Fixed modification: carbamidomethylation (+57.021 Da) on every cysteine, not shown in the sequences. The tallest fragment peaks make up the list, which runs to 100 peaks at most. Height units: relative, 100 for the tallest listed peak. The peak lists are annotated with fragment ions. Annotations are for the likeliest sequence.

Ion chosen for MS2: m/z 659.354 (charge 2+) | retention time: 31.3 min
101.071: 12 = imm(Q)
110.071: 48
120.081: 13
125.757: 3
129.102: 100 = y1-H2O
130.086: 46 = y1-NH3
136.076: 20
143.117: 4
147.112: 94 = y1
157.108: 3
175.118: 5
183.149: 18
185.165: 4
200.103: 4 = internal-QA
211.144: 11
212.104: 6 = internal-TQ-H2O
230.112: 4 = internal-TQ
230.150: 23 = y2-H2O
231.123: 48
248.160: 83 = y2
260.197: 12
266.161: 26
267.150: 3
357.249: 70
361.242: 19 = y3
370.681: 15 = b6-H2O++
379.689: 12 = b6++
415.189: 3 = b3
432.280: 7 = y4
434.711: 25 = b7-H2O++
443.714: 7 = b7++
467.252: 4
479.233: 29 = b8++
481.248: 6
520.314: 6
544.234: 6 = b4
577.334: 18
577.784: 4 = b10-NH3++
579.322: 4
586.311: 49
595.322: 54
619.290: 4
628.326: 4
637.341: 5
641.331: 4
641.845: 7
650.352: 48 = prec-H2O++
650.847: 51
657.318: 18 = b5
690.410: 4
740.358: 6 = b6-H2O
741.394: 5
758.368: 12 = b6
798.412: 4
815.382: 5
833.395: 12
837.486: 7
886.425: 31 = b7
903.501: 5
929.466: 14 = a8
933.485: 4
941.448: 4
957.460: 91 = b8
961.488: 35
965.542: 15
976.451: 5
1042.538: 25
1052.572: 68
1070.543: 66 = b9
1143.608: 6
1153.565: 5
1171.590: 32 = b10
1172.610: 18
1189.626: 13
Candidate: REEELTQALTK
Probability correct: 99%
Mods: none
Theoretical neutral mass: 1316.6936 Da
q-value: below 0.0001
Order not shown by the fragments: R1-E3
Another precursor seems to contribute: KHSQFIGYPIK (2+), giving 260.197 is y2 | 266.161 is b2 | 357.249 is y3 | 481.248 is b4 | 520.314 is y4 | 577.334 is y5 | 837.486 is y7 | 961.488 is b8 | 965.542 is y8 | 1052.572 is y9 | 1189.626 is y10

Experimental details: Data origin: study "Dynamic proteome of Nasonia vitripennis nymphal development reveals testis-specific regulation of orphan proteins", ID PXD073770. Origin (species): Nasonia vitripennis. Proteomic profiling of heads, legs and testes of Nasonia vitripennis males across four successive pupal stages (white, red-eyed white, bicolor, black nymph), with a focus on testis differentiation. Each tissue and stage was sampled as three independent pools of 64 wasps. For digestion, trypsin was used. Acquisition instrument: Q Exactive HF.